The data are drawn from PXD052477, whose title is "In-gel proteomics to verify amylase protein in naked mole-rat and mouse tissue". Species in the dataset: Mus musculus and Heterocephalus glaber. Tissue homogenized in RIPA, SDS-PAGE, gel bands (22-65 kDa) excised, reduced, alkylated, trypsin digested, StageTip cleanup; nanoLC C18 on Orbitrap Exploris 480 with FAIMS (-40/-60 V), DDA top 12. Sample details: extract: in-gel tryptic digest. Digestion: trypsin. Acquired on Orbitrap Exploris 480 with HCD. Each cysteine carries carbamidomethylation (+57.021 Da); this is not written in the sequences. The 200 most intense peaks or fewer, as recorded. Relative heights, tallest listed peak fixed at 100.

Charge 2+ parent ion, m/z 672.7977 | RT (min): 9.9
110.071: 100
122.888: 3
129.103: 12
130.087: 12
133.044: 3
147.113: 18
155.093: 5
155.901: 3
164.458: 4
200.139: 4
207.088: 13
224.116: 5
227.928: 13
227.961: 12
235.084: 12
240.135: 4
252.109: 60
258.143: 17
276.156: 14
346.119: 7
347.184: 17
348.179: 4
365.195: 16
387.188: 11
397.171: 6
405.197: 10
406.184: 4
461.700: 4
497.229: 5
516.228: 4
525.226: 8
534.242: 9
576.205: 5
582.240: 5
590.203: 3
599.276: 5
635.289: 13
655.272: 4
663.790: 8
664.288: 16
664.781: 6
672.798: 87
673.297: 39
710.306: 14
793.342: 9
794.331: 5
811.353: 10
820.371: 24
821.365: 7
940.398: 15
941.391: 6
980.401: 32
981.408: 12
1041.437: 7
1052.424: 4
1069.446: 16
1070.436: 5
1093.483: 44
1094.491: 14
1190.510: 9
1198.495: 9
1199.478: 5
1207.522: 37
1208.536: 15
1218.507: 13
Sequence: HNLCGQTEEEK (0.99)
Chemical formula: C53H85N17O22S
Monoisotopic mass: 1343.5776 Da
Mass error: +2.4 ppm
Share of listed intensity explained: 83%
Backbone bonds with an ion: 10 of 10
From protein: Glutathione S-transferase (LOC101705794, A0AAX6PK27)
Protein positions: 86-96
Peaks accounted for:
147.113,y1+
276.156,y2+
405.197,y3+
534.242,y4+
635.289,y5+
820.371,y7+
980.401,y8+
1093.483,y9+
1207.522,y10+
252.109,b2+
365.195,b3+
525.226,b4+
582.240,b5+
710.306,b6+
811.353,b7+
406.184,b7++
940.398,b8+
1069.446,b9+
129.103,y1-H2O+
130.087,y1-NH3+
258.143,y2-H2O+
387.188,y3-H2O+
516.228,y4-H2O+
1190.510,y10-NH3+
235.084,b2-NH3+
347.184,b3-H2O+
793.342,b7-H2O+
794.331,b7-NH3+
397.171,b7-H2O++
461.700,b8-H2O++
224.116,a2+
497.229,a4+
1041.437,a9+
663.790,precursor-H2O++
664.288,precursor-NH3++
672.798,precursor++
346.119,internal CGQ
110.071,imm H
133.044,imm C(cam)
673.297,precursor++ M+1
981.408,y8+ M+1
1094.491,y9+ M+1